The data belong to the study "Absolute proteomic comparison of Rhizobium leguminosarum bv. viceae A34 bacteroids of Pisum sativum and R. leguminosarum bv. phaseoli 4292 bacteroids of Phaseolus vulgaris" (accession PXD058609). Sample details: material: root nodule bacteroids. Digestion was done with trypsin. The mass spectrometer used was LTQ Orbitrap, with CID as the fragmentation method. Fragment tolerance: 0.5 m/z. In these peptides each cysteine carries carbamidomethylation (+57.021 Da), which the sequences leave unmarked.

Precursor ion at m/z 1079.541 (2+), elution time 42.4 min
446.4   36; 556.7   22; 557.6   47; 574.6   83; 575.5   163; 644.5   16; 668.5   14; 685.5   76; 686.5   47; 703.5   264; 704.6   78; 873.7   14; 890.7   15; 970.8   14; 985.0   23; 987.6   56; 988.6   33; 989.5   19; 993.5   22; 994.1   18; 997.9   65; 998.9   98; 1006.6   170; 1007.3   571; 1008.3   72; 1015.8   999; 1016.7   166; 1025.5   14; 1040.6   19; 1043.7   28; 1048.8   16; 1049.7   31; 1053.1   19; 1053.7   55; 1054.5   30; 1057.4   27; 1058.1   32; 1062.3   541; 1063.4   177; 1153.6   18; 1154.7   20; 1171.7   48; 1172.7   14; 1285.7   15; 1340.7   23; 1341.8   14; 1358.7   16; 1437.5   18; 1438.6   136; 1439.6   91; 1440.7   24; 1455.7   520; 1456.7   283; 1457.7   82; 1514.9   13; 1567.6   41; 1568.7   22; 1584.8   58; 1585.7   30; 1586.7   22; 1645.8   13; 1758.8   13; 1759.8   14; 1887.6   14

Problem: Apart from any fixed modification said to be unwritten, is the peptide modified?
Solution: No modification to report.

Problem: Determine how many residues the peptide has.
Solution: It has 20 residues.

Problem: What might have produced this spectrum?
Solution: NREIMGATNPANADEGTIRK, confident

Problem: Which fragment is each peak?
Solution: [(574.6, "y5"), (685.5, "y6-H2O"), (703.5, "y6"), (704.6, "y6 iso1"), (987.6, "b9"), (988.6, "b9 iso1"), (1006.6, "b19^2"), (1153.6, "y11-H2O"), (1171.7, "y11"), (1172.7, "y11 iso1"), (1340.7, "b13"), (1341.8, "b13 iso1"), (1438.6, "b14-NH3"), (1439.6, "b14-NH3 iso1"), (1455.7, "b14"), (1456.7, "b14 iso1"), (1584.8, "b15"), (1585.7, "b15 iso1")]

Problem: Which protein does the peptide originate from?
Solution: Nucleoside diphosphate kinase (ndk, B5ZWZ6, Rhizobium leguminosarum), residues 86 to 105.

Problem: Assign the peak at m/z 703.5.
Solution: m/z 703.5, ion y6, the last 6 residues (EGTIRK), charge 1+.